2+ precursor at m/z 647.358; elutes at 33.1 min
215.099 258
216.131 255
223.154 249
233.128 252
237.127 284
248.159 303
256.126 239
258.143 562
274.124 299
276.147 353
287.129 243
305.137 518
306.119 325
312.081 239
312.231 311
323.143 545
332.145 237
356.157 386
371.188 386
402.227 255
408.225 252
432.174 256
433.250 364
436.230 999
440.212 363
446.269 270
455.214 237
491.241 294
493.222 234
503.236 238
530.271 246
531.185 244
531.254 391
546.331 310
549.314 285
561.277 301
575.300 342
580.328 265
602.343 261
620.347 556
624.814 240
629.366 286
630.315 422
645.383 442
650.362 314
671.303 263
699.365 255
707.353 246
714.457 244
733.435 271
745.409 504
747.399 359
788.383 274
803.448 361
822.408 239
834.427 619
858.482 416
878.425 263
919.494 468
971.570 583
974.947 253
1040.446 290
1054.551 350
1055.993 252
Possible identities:
- NAHLIAIADVEK [0.99]
Mods: none; Calculated mass: 1292.7089 Da; Intensity explained: 33%; Bond coverage: 6 of 11; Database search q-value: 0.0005; Neutral mass: 1292.701 Da
What each peak is: 258.143: y2-H2O+, 305.137: b3-H2O+, 306.119: b3-NH3+, 323.143: b3+, 371.188: int. AIAD, 436.230: b4+, 549.314: b5+, 561.277: y5+, 602.343: b6-H2O+, 620.347: b6+, 733.435: b7+, 745.409: y7+, 858.482: y8+, 919.494: b9+, 971.570: y9+

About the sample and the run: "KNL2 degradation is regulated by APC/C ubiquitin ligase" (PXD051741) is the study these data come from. Sample organism: Arabidopsis thaliana. Sample conditions: extract: IgG bead affinity purification, in-gel tryptic digest. The protease used was trypsin. The instrument used was maXis.